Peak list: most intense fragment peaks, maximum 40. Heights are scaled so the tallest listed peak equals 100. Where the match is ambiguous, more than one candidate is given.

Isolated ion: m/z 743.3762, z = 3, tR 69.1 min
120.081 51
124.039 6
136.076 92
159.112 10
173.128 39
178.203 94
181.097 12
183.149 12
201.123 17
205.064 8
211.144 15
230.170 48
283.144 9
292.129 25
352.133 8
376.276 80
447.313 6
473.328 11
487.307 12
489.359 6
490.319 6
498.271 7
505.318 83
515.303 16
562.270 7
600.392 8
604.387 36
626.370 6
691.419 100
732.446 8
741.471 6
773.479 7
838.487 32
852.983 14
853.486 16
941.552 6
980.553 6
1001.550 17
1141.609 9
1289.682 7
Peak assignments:
  120.081 immonium F
  136.076 immonium Y
  173.128 a(2)+
  183.149 internal-PL-CO
  201.123 b(2)+
  205.064 internal-GM[+15.9949]
  211.144 internal-PL
  230.170 whole tag
  292.129 internal-YQ
  352.133 internal-FGM[+15.9949]
  376.276 y(1)+
  487.307 y(2)-H2O+
  505.318 y(2)+
  562.270 internal-PLFGM[+15.9949]
  604.387 y(3)+
  691.419 y(4)+
  838.487 y(5)+
  1001.550 y(6)+
  1141.609 y(8)-CH4SO+
Candidate sequences:
  SIYQSSPLFGM[+15.9949]YFSVEK[+229.1629] (prob. 85%)
  something unlisted (prob. 15%)
Chemical formula: C101[13C]4H155N20[15N]O30S; Calculated mass: 2227.1074 Da; Explained intensity: 72%; Bond coverage: 7 of 16; Order not fixed by the main ion series: S1-I2, Y3-M11

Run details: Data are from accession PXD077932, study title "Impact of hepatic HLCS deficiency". In terms of species, the sample is from Mus musculus. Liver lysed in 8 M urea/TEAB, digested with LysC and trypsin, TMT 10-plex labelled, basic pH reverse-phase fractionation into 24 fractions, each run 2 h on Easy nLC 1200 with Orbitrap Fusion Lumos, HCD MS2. Sample details: run type: fraction series; material: liver; genotype: Hlcs floxed; time: 24 h fasted; tmt mix: eGFP-injected control and iCre-injected Hlcs liver knockout; fraction: 8. The digestion used trypsin. Data were collected with HCD fragmentation on Orbitrap Fusion Lumos.